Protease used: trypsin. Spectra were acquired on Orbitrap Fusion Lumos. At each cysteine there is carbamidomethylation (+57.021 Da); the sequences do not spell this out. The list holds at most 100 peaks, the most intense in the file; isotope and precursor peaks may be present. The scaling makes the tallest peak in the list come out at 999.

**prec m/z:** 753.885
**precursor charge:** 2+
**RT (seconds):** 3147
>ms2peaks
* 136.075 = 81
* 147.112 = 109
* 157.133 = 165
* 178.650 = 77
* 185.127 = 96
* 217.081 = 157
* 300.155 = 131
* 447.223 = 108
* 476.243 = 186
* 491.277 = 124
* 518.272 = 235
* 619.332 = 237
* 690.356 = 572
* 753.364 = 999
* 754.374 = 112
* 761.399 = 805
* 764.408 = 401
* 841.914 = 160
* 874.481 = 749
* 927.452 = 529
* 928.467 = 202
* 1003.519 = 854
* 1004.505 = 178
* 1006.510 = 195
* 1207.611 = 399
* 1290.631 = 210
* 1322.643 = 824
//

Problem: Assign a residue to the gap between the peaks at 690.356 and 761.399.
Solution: With a residue mass of 71.037, alanine (A) matches the gap of 71.043.

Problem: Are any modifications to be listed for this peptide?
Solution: No modifications to list.

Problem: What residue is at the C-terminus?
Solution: Lysine (K).

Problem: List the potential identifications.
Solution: IADGFELAAQCAIK (near certain, 99%)

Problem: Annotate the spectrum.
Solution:
* 1003.519 = y9
* 1322.643 = y12
* 761.399 = y7
* 874.481 = y8
* 690.356 = y6
* 1207.611 = y11
* 619.332 = y5
* 157.133 = a2
* 300.155 = b3
* 147.112 = y1
* 447.223 = int. GFEL
* 185.127 = b2

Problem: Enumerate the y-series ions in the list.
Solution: y1, y5, y6, y7, y8, y9, y11 and y12.

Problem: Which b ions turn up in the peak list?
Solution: b2 and b3.

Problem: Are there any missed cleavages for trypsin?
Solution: None present.

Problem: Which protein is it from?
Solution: T-complex protein 1 subunit epsilon (CCT5, Q7KKI0), residues 134 to 147 (not unique: other genes encoding it, 1).